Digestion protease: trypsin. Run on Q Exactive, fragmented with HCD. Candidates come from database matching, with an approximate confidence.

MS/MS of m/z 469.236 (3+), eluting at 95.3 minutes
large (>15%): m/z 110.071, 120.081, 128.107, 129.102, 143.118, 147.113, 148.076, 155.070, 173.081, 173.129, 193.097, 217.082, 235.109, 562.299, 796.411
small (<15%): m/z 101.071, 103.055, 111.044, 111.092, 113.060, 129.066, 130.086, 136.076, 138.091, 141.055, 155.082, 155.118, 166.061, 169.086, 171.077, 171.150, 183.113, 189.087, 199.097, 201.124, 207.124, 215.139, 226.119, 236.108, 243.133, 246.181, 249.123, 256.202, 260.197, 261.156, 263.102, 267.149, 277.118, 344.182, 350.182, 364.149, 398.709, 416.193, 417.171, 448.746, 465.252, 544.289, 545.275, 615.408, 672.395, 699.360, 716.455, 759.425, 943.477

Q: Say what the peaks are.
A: y1 147.113; y2 261.156; y5 562.299; y6 699.360; y6++ 350.182; y7 796.411; y7++ 398.709; y8 943.477; b2 201.124; y1-H2O 129.102; y1-NH3 130.086; y5-NH3 545.275; b2-H2O 183.113; a2 173.129; PG internal 155.082; TD-CO internal 189.087; TD internal 217.082; DF-CO internal 235.109; DF internal 263.102; TDF internal 364.149; PGFN internal 416.193; immonium H 110.071; immonium F 120.081

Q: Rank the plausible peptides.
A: VTDFFPHPGFNK (prob. 0.99)

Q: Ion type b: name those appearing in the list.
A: b2.

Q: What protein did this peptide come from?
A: Kallikrein-9 (KLK9, Q9UKQ9), residues 90 to 101.

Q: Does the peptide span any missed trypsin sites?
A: There are none.

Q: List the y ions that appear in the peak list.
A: y1, y2, y5, y6, y7 and y8.